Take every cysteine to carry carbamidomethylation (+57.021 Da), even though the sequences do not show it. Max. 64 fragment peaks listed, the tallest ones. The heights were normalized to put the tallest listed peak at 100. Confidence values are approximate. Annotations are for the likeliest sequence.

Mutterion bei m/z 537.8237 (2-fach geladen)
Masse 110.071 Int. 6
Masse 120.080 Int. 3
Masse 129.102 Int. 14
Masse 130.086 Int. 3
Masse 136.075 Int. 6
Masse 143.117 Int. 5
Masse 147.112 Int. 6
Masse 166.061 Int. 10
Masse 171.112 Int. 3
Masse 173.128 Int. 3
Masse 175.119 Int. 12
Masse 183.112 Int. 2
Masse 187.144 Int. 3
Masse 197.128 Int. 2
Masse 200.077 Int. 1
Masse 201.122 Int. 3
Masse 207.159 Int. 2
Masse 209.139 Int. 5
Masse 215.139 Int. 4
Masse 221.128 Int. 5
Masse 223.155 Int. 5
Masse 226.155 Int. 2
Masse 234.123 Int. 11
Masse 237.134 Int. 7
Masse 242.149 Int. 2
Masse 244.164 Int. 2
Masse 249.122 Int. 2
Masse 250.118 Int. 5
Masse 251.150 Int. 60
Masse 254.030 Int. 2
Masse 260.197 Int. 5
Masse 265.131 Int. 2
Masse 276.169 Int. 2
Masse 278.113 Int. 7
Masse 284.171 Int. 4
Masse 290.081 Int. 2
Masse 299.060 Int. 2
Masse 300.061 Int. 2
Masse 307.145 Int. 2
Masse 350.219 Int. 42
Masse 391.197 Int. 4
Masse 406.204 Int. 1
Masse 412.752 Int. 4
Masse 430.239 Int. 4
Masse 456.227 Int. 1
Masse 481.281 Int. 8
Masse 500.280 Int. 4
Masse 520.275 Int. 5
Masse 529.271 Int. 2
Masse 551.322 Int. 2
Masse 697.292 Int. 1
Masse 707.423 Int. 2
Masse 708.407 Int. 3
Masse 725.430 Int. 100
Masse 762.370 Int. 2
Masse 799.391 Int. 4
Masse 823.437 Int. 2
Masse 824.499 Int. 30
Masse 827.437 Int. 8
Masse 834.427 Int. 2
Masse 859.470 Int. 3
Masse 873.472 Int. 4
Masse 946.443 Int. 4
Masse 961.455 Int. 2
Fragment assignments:
- immonium H, 110.07
- y1, 175.12
- int. VP, 197.13
- int. HV-CO, 209.14
- a2, 223.16
- int. PK, 226.16
- int. HV, 237.13
- b2, 251.15
- b3, 350.22
- y7(2+), 412.75
- y8(2+), 481.28
- y4, 500.28
- y6-H2O, 707.42
- y6-NH3, 708.41
- y6, 725.43
- y7, 824.50
Putative peptide: IHVPKPLDR 99%
Molecular formula: C49H83N15O12
Monoisotopic mass: 1073.6346 Da
Precursor error: -1.6 ppm
Explained intensity: 62%
Protein: Protein O-glucosyltransferase 3 (POGLUT3, Q7Z4H8)
Protein's organism: Homo sapiens
Neutral mass: 1073.633 Da

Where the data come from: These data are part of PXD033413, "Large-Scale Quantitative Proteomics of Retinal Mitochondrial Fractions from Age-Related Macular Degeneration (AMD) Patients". The sample derives from Homo sapiens. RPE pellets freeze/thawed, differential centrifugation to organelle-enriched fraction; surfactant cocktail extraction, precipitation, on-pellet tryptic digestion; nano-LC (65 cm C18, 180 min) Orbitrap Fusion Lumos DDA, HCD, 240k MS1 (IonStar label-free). Recorded for this sample: material: retinal pigment epithelium, organelle-enriched fraction; clinical group: no AMD (Minnesota Grading System stage 1). Protease for the digest: trypsin. Instrument: Orbitrap Fusion Lumos.